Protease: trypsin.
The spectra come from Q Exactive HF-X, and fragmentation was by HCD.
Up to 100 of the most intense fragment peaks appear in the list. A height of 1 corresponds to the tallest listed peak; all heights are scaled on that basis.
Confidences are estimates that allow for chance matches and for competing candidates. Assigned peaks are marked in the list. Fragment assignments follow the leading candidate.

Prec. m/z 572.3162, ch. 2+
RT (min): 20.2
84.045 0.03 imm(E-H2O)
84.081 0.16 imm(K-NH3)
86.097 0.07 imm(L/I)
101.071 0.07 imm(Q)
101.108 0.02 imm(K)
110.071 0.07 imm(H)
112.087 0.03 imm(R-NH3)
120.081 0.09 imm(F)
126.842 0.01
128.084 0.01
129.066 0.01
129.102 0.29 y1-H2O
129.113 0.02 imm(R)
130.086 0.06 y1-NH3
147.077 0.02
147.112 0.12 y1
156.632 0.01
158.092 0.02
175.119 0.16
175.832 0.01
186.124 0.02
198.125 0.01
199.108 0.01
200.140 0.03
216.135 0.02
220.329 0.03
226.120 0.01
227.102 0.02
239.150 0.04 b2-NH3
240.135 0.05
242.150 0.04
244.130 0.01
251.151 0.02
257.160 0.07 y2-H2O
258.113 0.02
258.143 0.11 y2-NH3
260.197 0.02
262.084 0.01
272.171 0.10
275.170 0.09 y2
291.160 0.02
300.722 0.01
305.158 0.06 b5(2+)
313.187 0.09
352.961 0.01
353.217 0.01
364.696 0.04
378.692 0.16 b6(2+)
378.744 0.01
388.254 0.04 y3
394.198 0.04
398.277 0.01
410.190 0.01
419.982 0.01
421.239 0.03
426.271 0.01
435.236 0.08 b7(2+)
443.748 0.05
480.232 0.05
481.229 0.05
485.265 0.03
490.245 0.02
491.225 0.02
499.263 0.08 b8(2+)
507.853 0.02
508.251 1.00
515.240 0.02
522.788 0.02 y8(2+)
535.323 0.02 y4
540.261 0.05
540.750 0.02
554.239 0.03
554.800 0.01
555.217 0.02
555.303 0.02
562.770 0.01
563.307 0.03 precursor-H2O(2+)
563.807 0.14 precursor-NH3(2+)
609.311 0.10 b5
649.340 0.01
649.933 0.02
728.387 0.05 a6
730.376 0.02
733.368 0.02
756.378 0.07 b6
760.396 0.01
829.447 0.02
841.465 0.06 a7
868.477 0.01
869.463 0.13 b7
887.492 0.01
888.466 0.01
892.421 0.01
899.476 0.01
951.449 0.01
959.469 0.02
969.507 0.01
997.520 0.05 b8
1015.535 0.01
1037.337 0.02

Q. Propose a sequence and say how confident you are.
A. VRESHFLQK [firm]

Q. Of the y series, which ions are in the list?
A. y1, y2, y3, y4 and y8.

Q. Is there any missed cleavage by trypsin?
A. missed=1; after R2.

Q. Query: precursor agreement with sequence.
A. Calculated m/z: 572.3171; error: -1.6 ppm.